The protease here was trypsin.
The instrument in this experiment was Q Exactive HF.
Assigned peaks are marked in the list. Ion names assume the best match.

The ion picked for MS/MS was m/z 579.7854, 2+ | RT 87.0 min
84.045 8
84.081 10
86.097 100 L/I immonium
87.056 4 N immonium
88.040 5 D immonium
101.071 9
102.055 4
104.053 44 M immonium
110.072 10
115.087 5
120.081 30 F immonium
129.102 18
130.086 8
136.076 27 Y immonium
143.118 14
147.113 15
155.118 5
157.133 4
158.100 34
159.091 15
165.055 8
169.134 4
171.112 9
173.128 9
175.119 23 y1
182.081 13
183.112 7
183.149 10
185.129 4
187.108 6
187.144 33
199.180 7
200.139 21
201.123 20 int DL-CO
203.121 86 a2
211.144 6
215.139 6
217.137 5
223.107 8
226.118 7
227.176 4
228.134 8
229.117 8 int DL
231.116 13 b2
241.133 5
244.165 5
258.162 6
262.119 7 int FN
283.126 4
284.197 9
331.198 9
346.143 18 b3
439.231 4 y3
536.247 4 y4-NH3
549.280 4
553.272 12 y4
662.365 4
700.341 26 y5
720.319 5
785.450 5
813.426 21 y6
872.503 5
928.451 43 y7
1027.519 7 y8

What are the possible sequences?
{"MVDLFNYTR": 0.99}